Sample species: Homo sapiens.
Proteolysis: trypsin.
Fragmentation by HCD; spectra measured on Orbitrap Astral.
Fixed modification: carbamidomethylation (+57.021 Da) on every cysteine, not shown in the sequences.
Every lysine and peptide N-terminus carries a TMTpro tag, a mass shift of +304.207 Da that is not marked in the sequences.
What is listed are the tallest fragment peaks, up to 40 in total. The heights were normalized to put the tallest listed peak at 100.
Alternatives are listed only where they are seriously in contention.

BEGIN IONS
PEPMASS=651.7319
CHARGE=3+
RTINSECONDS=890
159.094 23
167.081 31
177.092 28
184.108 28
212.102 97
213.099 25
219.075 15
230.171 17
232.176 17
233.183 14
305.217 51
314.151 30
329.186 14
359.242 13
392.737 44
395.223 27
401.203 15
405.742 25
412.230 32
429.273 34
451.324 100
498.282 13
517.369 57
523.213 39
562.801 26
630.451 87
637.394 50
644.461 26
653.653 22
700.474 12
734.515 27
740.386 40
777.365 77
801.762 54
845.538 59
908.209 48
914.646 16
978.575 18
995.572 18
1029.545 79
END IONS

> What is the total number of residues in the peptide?
Residue count: 11.

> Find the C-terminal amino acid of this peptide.
That is lysine (K).

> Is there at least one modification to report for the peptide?
No modification to report.

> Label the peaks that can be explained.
{"y1 +K": 451.324, "y2 +W": 637.394, "y3++ +F": 392.737, "y5 +PN": 995.572, "y5++": 498.282, "b2 +LV": 517.369, "b3 +L": 630.451, "b5 +SQ": 845.538, "imm W": 159.094}

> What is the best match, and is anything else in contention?
LVLSQLPNFWK
Estimated confidence: very high
Close rivals: none

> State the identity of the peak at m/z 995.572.
That peak, m/z 995.572, is y5: the last 5 residues (PNFWK), charge 1+.

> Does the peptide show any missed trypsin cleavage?
Missed cleavages: none.

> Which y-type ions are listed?
y1, y2, y3 and y5.